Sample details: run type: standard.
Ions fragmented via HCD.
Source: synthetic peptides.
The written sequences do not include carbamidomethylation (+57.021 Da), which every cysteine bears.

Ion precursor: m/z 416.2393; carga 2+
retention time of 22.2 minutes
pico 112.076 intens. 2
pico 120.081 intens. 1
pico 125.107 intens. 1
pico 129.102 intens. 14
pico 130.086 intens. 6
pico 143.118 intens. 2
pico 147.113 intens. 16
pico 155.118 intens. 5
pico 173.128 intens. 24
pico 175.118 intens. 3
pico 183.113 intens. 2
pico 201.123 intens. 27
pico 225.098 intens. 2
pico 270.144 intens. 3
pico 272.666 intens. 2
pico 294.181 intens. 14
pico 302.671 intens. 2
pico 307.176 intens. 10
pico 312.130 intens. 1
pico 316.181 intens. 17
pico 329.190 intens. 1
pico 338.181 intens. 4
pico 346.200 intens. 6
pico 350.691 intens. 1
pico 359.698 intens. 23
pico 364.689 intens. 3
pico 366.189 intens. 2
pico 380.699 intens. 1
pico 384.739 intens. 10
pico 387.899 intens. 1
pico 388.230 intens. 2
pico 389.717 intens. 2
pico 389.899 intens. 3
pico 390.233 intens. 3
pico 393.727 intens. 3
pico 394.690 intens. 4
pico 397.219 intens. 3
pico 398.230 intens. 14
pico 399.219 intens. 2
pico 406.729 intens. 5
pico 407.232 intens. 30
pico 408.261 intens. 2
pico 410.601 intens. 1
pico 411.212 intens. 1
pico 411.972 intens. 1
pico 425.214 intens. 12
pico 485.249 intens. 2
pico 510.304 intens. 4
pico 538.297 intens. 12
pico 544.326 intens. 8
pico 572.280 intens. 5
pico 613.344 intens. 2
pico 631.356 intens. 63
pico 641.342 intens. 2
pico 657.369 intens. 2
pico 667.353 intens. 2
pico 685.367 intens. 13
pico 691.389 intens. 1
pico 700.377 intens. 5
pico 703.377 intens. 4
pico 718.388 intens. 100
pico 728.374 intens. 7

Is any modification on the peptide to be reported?
Nope.

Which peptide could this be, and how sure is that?
#1 LSSHIFK (confident)

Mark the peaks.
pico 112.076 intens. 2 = ?
pico 120.081 intens. 1 = immonium F
pico 125.107 intens. 1 = ?
pico 129.102 intens. 14 = y1-H2O
pico 130.086 intens. 6 = y1-NH3
pico 143.118 intens. 2 = ?
pico 147.113 intens. 16 = y1
pico 155.118 intens. 5 = ?
pico 173.128 intens. 24 = a2
pico 175.118 intens. 3 = ?
pico 183.113 intens. 2 = b2-H2O
pico 201.123 intens. 27 = b2
pico 225.098 intens. 2 = internal SH
pico 270.144 intens. 3 = b3-H2O
pico 272.666 intens. 2 = y4^2
pico 294.181 intens. 14 = y2
pico 302.671 intens. 2 = ?
pico 307.176 intens. 10 = y5-H2O^2
pico 312.130 intens. 1 = internal SSH
pico 316.181 intens. 17 = y5^2
pico 329.190 intens. 1 = ?
pico 338.181 intens. 4 = internal SHI
pico 346.200 intens. 6 = ?
pico 350.691 intens. 1 = y6-H2O^2
pico 359.698 intens. 23 = y6^2
pico 364.689 intens. 3 = ?
pico 366.189 intens. 2 = ?
pico 380.699 intens. 1 = ?
pico 384.739 intens. 10 = ?
pico 387.899 intens. 1 = ?
pico 388.230 intens. 2 = ?
pico 389.717 intens. 2 = ?
pico 389.899 intens. 3 = ?
pico 390.233 intens. 3 = ?
pico 393.727 intens. 3 = ?
pico 394.690 intens. 4 = ?
pico 397.219 intens. 3 = a4
pico 398.230 intens. 14 = ?
pico 399.219 intens. 2 = ?
pico 406.729 intens. 5 = ?
pico 407.232 intens. 30 = parent-H2O^2
pico 408.261 intens. 2 = ?
pico 410.601 intens. 1 = ?
pico 411.212 intens. 1 = ?
pico 411.972 intens. 1 = ?
pico 425.214 intens. 12 = b4
pico 485.249 intens. 2 = internal SHIF
pico 510.304 intens. 4 = a5
pico 538.297 intens. 12 = b5
pico 544.326 intens. 8 = y4
pico 572.280 intens. 5 = ?
pico 613.344 intens. 2 = y5-H2O
pico 631.356 intens. 63 = y5
pico 641.342 intens. 2 = ?
pico 657.369 intens. 2 = a6
pico 667.353 intens. 2 = b6-H2O
pico 685.367 intens. 13 = b6
pico 691.389 intens. 1 = ?
pico 700.377 intens. 5 = y6-H2O
pico 703.377 intens. 4 = ?
pico 718.388 intens. 100 = y6
pico 728.374 intens. 7 = ?

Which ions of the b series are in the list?
b2, b4, b5 and b6.

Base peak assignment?
m/z 718.388 is y6: the last 6 residues (SSHIFK), charge 1+.

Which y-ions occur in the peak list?
y1, y2, y4, y5 and y6.